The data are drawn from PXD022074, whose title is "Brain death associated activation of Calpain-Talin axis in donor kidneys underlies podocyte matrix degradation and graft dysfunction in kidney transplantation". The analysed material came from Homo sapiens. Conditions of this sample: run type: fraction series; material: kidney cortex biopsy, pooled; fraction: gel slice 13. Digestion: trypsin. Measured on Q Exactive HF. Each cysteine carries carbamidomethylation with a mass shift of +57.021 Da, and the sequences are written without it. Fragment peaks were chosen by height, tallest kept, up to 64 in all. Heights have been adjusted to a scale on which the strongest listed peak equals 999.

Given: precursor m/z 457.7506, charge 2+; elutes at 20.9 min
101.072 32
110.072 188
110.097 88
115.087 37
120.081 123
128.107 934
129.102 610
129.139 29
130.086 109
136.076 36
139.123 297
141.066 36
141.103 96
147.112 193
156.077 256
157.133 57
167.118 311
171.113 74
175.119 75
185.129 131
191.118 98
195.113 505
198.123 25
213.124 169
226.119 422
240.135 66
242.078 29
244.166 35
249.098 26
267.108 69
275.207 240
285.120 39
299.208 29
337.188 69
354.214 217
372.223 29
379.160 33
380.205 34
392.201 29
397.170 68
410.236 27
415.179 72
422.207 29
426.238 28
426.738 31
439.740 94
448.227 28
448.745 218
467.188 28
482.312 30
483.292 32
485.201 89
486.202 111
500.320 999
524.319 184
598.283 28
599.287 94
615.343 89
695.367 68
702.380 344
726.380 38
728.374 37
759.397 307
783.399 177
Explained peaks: Q immonium = 101.072; a1 = 128.107; y1-H2O = 129.102; y1-NH3 = 130.086; y1 = 147.112; a2 = 185.129; b2-H2O = 195.113; int(PQ-CO) = 198.123; b2 = 213.124; int(PQ) = 226.119; y2 = 275.207; int(PQK) = 354.214; y7++ = 380.205; b4-H2O = 397.170; b4 = 415.179; p-H2O++ = 448.745; y4-NH3 = 483.292; y4 = 500.320; y5 = 615.343; y6 = 702.380; y7 = 759.397
Suggested sequence: [Acetyl]-LGSDPQKK (fairly high)
Modifications: acetylation on the N-terminus; Chemical formula: C39H67N11O14; Theoretical neutral mass: 913.4869 Da; Precursor mass error: -0.3 ppm; Bond coverage: 6 of 7; Organism: Homo sapiens; Neutral mass: 913.487 Da